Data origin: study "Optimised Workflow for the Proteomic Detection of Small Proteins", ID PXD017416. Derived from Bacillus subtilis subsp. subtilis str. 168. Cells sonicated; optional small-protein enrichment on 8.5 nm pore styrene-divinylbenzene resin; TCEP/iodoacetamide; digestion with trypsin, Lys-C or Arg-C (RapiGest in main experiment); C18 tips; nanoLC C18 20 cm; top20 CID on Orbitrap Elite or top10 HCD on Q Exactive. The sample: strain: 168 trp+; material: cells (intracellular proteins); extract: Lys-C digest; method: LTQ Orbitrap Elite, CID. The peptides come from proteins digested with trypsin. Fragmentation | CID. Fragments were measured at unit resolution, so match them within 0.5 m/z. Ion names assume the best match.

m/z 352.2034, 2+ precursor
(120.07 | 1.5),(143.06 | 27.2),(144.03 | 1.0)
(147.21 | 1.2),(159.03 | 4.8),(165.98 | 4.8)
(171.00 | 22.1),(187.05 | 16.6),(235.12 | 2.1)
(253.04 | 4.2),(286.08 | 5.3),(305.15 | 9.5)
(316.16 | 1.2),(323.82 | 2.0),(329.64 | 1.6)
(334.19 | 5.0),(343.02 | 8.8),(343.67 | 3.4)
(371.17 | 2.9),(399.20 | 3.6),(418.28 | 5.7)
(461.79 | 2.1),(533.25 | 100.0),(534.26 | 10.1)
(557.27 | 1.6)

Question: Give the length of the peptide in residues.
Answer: A total of 7 residues.

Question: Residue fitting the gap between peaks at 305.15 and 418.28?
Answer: The spacing comes out at 113.13. That corresponds to leucine or isoleucine (L/I), residue mass 113.08.

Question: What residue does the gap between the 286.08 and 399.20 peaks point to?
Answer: A residue mass of 113.08, that of leucine or isoleucine (L/I), matches the observed gap of 113.12.

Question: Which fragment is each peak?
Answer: 143.06 a(2), 171.00 b(2), 286.08 b(3), 305.15 y(3), 323.82 y(6)^2, 343.02 parent-H2O^2, 371.17 a(4), 399.20 b(4), 418.28 y(4), 533.25 y(5), 534.26 y(5) iso1, 557.27 b(6)

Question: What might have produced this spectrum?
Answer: GLDLGTK
Est. probability: 99%
Also possible: none

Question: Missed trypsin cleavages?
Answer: It has none.

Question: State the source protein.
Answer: Putative pre-16S rRNA nuclease (yrrK, O34634), residues 5 to 11.

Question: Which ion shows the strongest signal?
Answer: What appears at m/z 533.25 is y(5), namely the last 5 residues (DLGTK), charge 1+.